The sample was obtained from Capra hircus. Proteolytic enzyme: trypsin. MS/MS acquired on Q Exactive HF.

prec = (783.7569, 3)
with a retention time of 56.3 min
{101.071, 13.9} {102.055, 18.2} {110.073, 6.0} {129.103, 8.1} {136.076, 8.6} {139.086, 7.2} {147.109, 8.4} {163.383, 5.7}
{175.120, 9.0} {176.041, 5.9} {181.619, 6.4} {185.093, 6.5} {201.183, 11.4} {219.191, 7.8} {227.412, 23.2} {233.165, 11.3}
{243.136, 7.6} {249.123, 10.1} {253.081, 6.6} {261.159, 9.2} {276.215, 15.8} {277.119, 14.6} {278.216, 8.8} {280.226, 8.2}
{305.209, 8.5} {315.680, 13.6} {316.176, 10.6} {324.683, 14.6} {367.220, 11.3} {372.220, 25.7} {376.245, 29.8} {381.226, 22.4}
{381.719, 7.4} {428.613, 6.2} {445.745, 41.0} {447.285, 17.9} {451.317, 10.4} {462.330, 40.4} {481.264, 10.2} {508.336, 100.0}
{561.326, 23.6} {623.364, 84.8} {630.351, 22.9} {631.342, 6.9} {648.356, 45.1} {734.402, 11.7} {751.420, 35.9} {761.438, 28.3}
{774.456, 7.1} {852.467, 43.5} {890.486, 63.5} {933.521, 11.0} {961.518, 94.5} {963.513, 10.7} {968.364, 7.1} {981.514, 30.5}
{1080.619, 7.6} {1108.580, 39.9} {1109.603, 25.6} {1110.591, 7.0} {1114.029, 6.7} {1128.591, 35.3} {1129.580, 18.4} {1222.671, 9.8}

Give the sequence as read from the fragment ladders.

Neutral precursor mass: 2348.249 Da, from m/z 783.7569 at charge 3+.

y ladder from the C-terminus, baseline water + proton = 19.018:
y1 451.317: +432.299 = K(+304.21)
y2 623.364: +172.047 = D(+57.02)
y3 751.420: +128.056 = Q
y4 852.467: +101.047 = T
y5 981.514: +129.047 = E
y6 1128.591: +147.077 = F
End of the y ladder to MH+: 1220.67 = unidentified residues

b-ion series, N-terminus onward, starting at 1.007 (a proton):
b1 376.245: +375.238 = A with the terminal +304.21
b2 447.285: +71.040 = A
b3 561.326: +114.041 = N
b4 648.356: +87.030 = S
b5 761.438: +113.082 = L/I
b6 890.486: +129.048 = E
b7 961.518: +71.032 = A
b8 1108.580: +147.062 = F

Joining the ladders at b 1108.580 and y 1128.591: 113.09 = L/I

The matched sequence, [iTRAQ8plex]-AANSLEAFIFETQD[Carbamidomethyl]K[iTRAQ8plex], has a theoretical mass of 2348.247 Da. These steps cannot tell L from I.

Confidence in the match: 90%
Peak annotations: [(101.071, "imm Q"), (102.055, "imm E"), (233.165, "int. FI-CO"), (249.123, "int. FE-CO"), (261.159, "int. FI"), (277.119, "int. FE"), (305.209, "tag ion"), (376.245, "b1"), (447.285, "b2"), (451.317, "y1"), (561.326, "b3"), (623.364, "y2"), (630.351, "b4-H2O"), (631.342, "b4-NH3"), (648.356, "b4"), (734.402, "y3-NH3"), (751.420, "y3"), (761.438, "b5"), (852.467, "y4"), (890.486, "b6"), (933.521, "a7"), (961.518, "b7"), (963.513, "y5-H2O"), (981.514, "y5"), (1108.580, "b8"), (1128.591, "y6")]